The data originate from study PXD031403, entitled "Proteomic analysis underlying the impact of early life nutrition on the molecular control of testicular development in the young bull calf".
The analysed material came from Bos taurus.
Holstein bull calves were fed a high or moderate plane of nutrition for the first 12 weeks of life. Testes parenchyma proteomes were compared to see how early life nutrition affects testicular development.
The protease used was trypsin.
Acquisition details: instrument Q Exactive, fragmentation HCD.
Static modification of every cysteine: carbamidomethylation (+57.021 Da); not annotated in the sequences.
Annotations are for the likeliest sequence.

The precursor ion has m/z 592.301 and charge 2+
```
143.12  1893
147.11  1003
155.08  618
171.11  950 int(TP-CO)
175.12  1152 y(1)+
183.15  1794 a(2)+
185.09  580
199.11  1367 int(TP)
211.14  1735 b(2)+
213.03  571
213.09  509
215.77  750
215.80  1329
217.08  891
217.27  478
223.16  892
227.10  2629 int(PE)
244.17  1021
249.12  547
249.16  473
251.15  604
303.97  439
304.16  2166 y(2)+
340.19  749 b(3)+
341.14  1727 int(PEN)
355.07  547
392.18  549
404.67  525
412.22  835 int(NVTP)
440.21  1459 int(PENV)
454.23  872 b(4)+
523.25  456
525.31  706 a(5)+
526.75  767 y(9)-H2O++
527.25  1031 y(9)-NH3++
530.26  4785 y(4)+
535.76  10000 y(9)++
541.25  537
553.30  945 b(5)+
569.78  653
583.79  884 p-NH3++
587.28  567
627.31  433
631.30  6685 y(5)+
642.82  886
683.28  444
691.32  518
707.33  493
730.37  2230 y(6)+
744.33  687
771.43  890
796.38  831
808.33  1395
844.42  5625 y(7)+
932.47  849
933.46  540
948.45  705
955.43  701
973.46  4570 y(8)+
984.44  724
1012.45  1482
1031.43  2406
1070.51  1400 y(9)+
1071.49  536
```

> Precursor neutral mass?
M = (m/z − 1.00728) × 2 = 1182.587 Da.

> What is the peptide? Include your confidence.
* LPENVTPEER, confident

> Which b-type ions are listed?
b2, b3, b4 and b5.

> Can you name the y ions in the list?
y1, y2, y4, y5, y6, y7, y8 and y9.